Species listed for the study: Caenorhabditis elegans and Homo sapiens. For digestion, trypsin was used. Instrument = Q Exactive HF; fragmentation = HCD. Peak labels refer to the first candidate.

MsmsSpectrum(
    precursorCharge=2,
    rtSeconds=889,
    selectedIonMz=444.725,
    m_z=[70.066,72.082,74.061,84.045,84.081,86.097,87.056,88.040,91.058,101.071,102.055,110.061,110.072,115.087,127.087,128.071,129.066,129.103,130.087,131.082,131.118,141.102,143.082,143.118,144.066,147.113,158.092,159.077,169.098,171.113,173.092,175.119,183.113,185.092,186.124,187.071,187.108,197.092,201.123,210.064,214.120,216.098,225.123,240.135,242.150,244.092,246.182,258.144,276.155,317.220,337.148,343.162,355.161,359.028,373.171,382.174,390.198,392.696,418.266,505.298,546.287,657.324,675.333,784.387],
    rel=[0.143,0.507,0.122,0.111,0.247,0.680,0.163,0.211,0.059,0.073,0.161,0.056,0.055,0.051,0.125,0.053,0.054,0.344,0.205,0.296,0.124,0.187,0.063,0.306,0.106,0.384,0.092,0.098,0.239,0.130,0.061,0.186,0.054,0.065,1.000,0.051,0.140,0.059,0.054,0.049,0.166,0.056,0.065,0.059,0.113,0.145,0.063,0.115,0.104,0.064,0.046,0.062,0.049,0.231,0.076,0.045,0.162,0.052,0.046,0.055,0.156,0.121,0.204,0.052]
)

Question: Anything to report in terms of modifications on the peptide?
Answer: None.

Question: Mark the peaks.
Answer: [(147.113, "y1"), (276.155, "y2"), (390.198, "y3"), (546.287, "y5"), (675.333, "y6"), (214.120, "b2"), (343.162, "b3"), (129.103, "y1-18"), (130.087, "y1-17"), (258.144, "y2-18"), (373.171, "y3-17"), (657.324, "y6-18"), (197.092, "b2-17"), (382.174, "b4-18"), (87.056, "a1"), (186.124, "a2"), (72.082, "immonium V"), (84.045, "immonium E-18"), (84.081, "immonium K-17"), (102.055, "immonium E")]

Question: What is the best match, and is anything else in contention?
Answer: NVEGVNEK, probability 99%

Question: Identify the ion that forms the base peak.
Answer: Assignment for m/z 186.124: a2, i.e. the first 2 residues (NV), charge 1+, minus CO.

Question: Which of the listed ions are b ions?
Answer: b2 and b3.

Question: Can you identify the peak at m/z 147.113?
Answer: m/z 147.113 = y1; the last residue (K), charge 1+.